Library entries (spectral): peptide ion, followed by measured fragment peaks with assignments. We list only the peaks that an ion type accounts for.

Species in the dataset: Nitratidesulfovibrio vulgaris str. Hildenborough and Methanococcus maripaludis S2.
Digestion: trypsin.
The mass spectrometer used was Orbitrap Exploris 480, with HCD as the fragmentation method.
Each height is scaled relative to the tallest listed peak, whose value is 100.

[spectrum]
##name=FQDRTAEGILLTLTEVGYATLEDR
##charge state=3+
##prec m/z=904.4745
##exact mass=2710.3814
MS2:
120.081;16 Imm-F
175.120;23 y1
187.145;10 LT-CO internal
197.130;8 LT-H2O internal
215.140;14 LT internal
290.148;10 y2
419.189;11 y3
509.754;18 b9++
532.275;9 y4
566.296;31 b10++
633.322;22 y5
664.358;27 b12-H2O++
673.362;19 b12++
704.362;25 y6
771.425;10 b14-H2O++
867.430;40 y7
924.446;100 y8
1018.499;54 b9
1023.514;47 y9
1131.585;38 b10
1152.561;26 y10
1244.673;26 b11
1253.604;38 y11
1327.703;11 b12-H2O
1345.718;10 b12
1366.698;9 y12
1467.734;9 y13
ID confidence: secure, 99%

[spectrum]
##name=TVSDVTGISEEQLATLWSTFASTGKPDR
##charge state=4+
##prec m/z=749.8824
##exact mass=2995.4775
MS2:
101.071;29 Imm-Q
102.055;27 Imm-E
120.081;34 Imm-F
159.093;26 Imm-W
173.129;100 a2
175.120;32 y1
201.124;51 b2
387.202;40 y3
403.182;27 b4
583.796;32 y11++
673.363;21 y6
676.837;74 y12++
760.398;37 y7
783.904;48 y14++
819.423;87 y15++
831.444;30 y8
842.438;29 b9-H2O
875.966;38 y16++
978.499;26 y9
1079.551;36 y10
1166.584;44 y11
1352.664;27 y12
ID confidence: secure, 99%

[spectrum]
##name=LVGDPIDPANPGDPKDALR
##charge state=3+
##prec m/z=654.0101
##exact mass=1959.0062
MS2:
175.120;8 y1
185.166;100 a2
213.088;9 DP internal
213.161;43 b2
270.108;8 GDP internal
272.125;6 VGD internal
283.141;11 PAN internal
326.173;25 DPI internal
350.213;16 y6++
359.242;7 y3
385.209;13 b4
484.763;10 y9++
541.788;7 y10++
608.307;6 PIDPAN internal
625.831;51 y12++
683.345;19 y13++
699.417;40 y6
788.414;34 y15++
807.422;12 b8
874.441;10 y17++
968.520;41 y9
1250.656;20 y12
1365.690;6 y13
ID confidence: secure, 99%